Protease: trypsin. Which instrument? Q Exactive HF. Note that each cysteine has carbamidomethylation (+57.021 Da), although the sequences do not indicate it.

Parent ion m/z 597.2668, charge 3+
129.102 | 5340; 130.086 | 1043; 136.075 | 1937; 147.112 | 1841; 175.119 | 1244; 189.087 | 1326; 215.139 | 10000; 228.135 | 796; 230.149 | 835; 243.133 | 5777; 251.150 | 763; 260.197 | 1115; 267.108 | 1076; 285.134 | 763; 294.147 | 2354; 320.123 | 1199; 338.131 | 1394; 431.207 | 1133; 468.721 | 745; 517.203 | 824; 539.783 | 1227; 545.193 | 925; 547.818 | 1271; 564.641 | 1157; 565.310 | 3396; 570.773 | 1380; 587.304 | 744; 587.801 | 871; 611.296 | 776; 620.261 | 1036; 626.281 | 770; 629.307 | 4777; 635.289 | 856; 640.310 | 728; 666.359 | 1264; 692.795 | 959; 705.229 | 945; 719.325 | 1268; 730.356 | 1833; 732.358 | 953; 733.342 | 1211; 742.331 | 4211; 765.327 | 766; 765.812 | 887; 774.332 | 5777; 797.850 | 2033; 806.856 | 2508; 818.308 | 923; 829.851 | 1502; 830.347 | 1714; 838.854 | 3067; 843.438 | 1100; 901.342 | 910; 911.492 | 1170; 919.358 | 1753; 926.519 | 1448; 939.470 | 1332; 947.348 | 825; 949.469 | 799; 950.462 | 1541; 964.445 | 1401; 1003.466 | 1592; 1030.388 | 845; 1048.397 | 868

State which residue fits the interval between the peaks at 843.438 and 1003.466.
The difference is 160.028, which corresponds to cysteine (C) with carbamidomethylation, residue mass 160.031.

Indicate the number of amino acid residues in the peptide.
14 residues in total.

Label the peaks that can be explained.
215.14: a2, 243.13: b2, 774.33: y12^2, 129.10: y1-H2O, 629.31: y5, 742.33: y12-CH4SO^2, 565.31: y5-CH4SO, 838.85: y13^2, 806.86: y13-CH4SO^2, 294.15: y2, 136.08: imm(Y), 147.11: y1, 730.36: y6, 919.36: a7, 830.35: y13-NH3^2, 1003.47: y8, 829.85: y13-H2O^2, 570.77: y9^2, 939.47: y8-CH4SO, 666.36: y6-CH4SO, 431.21: y3, 843.44: y7, 267.11: int. EH, 130.09: y1-NH3, 692.80: y11^2, 765.81: y12-NH3^2, 635.29: y10^2, 230.15: y2-CH4SO, 947.35: b7, 611.30: y5-H2O, 626.28: y10-H2O^2, 765.33: y12-H2O^2

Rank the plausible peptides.
IEYDEHCLTPTHM(+15.99)K
Match probability: 0.99

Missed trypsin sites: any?
The peptide contains none.

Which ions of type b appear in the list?
b2 and b7.